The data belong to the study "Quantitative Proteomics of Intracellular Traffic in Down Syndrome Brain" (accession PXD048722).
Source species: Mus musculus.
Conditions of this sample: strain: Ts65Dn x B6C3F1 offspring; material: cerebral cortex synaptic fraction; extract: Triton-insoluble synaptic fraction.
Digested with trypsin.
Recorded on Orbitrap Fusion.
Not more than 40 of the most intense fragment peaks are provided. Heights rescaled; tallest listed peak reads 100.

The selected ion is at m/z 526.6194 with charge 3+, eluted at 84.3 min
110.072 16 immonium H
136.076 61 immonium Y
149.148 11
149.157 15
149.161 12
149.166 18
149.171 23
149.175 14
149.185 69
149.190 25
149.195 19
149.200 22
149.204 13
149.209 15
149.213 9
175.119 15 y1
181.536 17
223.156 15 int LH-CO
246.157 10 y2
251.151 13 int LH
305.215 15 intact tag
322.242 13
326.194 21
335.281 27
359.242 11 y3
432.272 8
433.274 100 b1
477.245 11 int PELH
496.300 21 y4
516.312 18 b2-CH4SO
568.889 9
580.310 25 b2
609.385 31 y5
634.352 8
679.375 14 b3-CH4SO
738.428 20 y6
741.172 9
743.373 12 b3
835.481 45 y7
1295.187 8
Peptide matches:
- [TMTpro]-QM[Oxidation]YPELHIAR	99%
Elemental formula: C64[13C]7H113N17[15N]2O19S; Theoretical neutral mass: 1576.8356 Da; Error: +0.5 ppm; Intensity explained: 54%; Bonds covered: 9 of 9; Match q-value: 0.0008; Protein: Amyloid beta precursor like protein 1 (Aplp1, Q03157); Residues: 97-106; Organism: Mus musculus; Neutral mass: 1576.836 Da; Order taken from the database: none